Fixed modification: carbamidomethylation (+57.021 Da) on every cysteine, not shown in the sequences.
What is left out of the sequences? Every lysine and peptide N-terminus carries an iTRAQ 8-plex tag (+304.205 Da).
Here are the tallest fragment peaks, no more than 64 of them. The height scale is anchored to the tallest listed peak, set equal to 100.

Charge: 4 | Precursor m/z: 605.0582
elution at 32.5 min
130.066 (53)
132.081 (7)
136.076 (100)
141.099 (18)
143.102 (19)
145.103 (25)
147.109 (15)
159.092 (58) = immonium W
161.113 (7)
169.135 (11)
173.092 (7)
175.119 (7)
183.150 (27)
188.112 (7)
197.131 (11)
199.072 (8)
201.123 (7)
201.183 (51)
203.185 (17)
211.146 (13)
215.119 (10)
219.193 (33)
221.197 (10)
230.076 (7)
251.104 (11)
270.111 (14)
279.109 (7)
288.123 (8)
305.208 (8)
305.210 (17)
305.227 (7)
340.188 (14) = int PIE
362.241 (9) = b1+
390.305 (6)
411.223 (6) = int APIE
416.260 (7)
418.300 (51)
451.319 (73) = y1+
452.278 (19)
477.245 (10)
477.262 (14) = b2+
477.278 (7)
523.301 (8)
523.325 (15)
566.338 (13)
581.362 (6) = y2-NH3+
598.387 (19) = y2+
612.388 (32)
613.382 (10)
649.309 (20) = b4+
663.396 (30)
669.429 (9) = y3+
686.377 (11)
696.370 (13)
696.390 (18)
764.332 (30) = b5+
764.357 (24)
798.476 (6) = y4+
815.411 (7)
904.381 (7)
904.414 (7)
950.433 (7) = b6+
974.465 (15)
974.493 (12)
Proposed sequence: GDGDN(+0.98)WTADTAPIEAFK (prob. 0.98)
Monoisotopic mass: 2416.2008 Da; Error: +1.2 ppm; Intensity explained: 24%; Precursor neutral mass: 2416.204 Da; Order not shown by the fragments: G3-D4, T7-I13

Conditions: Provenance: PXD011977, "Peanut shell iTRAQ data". The sample was taken from Arachis hypogaea. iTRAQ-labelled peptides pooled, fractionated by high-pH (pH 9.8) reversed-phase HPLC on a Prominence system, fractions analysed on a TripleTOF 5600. The proteins had been digested by trypsin. Recorded on TripleTOF 5600.